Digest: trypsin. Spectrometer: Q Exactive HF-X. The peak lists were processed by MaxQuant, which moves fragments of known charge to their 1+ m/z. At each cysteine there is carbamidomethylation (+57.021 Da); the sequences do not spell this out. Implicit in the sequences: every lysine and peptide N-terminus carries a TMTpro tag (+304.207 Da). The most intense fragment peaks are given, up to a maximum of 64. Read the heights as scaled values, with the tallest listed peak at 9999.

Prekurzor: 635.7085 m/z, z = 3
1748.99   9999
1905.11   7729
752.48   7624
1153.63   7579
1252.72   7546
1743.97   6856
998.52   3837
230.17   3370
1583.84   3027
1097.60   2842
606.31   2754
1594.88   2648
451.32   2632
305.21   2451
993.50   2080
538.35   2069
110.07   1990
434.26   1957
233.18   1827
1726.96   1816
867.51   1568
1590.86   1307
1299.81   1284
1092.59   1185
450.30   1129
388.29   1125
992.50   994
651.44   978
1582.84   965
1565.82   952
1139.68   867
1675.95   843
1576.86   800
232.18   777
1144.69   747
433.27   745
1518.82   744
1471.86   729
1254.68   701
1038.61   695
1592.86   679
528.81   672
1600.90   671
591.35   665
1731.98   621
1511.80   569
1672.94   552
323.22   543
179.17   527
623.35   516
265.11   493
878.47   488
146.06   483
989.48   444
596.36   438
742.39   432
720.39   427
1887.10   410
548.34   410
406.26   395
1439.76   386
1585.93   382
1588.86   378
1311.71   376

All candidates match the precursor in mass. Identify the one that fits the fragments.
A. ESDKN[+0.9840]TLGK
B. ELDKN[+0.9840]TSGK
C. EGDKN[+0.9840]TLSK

Best fit: C
Matched b and y ions stand at 3 for A, 3 for B and 12 for C.

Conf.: very strong
Labelled peaks:
  451.32 y1
  538.35 y2
  651.44 y3
  752.48 y4
  867.51 y5
  1299.81 y6
  1471.86 y8
  434.26 b1
  606.31 b3
  1038.61 b4
  1153.63 b5
  1254.68 b6
  406.26 a1
  1905.11 parent
  720.39 int. GDKN[+0.9840]
  305.21 intact tag